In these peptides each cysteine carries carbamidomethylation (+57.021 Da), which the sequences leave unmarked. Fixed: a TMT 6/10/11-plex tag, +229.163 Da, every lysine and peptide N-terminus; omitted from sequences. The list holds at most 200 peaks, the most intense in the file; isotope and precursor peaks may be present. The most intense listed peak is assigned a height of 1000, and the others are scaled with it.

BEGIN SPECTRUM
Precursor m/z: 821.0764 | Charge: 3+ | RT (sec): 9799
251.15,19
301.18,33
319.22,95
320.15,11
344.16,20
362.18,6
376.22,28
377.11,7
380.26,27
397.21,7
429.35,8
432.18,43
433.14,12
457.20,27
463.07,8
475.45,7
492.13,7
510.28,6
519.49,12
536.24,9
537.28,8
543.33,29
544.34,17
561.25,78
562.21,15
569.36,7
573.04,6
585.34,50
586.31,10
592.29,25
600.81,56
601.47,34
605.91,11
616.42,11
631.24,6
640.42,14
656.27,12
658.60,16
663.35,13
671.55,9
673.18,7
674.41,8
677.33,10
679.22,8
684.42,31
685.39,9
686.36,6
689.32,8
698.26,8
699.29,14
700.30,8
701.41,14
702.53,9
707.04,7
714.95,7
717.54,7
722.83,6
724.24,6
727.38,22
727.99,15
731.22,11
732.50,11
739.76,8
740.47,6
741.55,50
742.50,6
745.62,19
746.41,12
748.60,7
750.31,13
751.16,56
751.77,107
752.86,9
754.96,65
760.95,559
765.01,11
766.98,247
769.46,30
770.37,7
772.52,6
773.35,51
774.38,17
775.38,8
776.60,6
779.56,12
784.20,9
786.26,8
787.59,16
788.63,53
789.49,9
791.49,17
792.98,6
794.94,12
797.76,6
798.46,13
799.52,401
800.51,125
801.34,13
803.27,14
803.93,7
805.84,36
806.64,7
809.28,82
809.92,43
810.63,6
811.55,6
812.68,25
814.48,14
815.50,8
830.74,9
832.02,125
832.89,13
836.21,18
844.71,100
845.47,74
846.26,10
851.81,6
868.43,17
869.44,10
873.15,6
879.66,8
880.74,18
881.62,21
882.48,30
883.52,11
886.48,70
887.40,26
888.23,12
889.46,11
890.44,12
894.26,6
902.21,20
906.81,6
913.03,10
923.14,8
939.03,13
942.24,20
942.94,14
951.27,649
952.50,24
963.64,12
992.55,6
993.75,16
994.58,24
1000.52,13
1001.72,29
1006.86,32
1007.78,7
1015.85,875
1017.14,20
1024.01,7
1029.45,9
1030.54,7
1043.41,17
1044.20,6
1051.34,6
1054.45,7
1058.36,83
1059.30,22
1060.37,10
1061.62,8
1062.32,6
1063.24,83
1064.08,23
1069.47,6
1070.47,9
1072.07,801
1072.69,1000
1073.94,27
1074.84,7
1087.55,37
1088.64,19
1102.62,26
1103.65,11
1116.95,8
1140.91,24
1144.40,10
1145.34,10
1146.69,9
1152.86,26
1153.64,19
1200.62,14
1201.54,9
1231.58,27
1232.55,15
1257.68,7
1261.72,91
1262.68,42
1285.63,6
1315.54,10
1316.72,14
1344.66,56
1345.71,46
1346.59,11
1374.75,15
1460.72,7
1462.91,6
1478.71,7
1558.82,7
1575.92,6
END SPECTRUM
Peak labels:
* 319.22 = y2 +HY
* 432.18 = y3 +L
* 561.25 = y4 +E
* 773.35 = y6 +PD
* 1087.55 = y9 +SRA
* 600.81 = y10++ +I
* 788.63 = y13++ +PYD
* 832.02 = y14++ +S
* 344.16 = b1 +N
* 457.20 = b2 +I
* 585.34 = b3 +Q
* 684.42 = b4 +V
* 799.52 = b5 +D
* 886.48 = b6 +S
* 1261.72 = b9 +PYD
* 809.28 = b12++ +ISR
* 951.27 = b15++ +APD
* 1015.85 = b16++ +E
* 1072.07 = b17++ +L
* 1140.91 = b18++ +H
* 760.95 = b18+++
* 301.18 = y2-H2O
* 543.33 = y4-H2O
* 1063.24 = b17-H2O++
* 844.71 = y7 or b13++
* 433.14 = y3 iso1
* 562.21 = y4 iso1
* 586.31 = b3 iso1
* 685.39 = b4 iso1
* 774.38 = y6 iso1
* 800.51 = b5 iso1
* 887.40 = b6 iso1
* 1088.64 = y9 iso1
* 1262.68 = b9 iso1
Putative peptide: NIQVDSPYDISRAPDELHY
P(correct): 99%
PTMs: only the fixed ones; Elemental formula: C106[13C]4H166N27[15N]O36; Theoretical neutral mass: 2460.2124 Da; Error: -2.0 ppm; Bond coverage: 14 of 18; Source protein: Dolichyl-diphosphooligosaccharide--protein glycosyltransferase subunit 1 (Rpn1, P07153); Residues: 378-396; Measured neutral mass: 2460.207 Da

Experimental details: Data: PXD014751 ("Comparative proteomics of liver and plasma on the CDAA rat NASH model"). Sample source (organism): Rattus norvegicus. Experimental condition: strain: Han Wistar (RjHan:WI); time: 12 weeks on diet; diet: CDAA and CSAA animals mixed in one TMT plex. Digestion enzyme: trypsin. Run on Orbitrap Fusion Lumos, fragmented with CID. Low-resolution MS/MS; allow 0.5 m/z on fragment masses.